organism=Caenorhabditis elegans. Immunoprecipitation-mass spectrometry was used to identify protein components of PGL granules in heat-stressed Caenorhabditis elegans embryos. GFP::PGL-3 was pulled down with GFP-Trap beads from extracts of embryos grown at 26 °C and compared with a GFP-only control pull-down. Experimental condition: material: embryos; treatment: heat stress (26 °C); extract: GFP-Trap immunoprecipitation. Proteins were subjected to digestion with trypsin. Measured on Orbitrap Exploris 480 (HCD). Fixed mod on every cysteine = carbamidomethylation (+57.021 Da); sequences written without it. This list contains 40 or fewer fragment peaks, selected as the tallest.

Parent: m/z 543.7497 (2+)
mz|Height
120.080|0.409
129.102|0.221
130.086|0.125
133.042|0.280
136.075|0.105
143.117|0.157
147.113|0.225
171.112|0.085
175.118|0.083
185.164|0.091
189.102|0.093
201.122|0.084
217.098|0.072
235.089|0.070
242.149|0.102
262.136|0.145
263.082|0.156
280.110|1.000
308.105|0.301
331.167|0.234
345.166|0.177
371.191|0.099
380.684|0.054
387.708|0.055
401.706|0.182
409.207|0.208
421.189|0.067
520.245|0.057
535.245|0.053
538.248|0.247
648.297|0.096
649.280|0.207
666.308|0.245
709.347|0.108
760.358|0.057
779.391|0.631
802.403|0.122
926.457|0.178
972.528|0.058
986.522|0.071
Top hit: CFLQEFDK - 0.99
Modifications: only the fixed ones
Elemental formula: C49H71N11O15S
Backbone bonds with an ion: 7 of 7
Protein match: Poly [ADP-ribose] polymerase 1 (parp-1, Q9N4H4)
Residues: 154-161
Organism: Caenorhabditis elegans
Measured neutral mass: 1085.485 Da
Peak identities: 280.11 a2, 779.39 y6, 120.08 immonium F, 308.11 b2, 133.04 a1, 538.25 y4, 666.31 y5, 147.11 y1, 129.10 y1-H2O, 409.21 y3, 649.28 y5-NH3, 926.46 y7, 262.14 y2, 130.09 y1-NH3, 242.15 internal-LQ, 371.19 internal-LQE, 648.30 y5-H2O, 421.19 b3